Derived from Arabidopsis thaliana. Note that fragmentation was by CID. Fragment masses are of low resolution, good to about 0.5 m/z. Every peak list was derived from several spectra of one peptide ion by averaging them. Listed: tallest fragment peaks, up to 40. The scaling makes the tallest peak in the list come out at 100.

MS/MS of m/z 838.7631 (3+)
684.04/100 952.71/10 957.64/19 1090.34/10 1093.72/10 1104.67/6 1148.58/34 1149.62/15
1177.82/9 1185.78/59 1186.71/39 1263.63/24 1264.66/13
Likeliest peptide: [+144.1021]-IAK[+144.1021]EDSTDDIERELYIC[+57.0215]R (strong, 90%)
Modified residues: an iTRAQ 4-plex tag on the N-terminus, an iTRAQ 4-plex tag on K3 and carbamidomethylation on C17
Calculated mass: 2513.2675 Da
From protein: Ferredoxin-dependent glutamate synthase 1, chloroplastic/mitochondrial (GLU1, Q9ZNZ7)
Organism: Arabidopsis thaliana
Order not fixed by the main ion series: I1-A2, E4-D8, I10-L14, Y15-I16, C17-R18
Fragment ions:
  684.04 y10++
  1148.58 b8
  1263.63 b9
  957.64 y15++
  1149.62 b8 13C
  1264.66 b9 13C
  952.71 b14++
  1090.34 b16++
  1093.72 y16++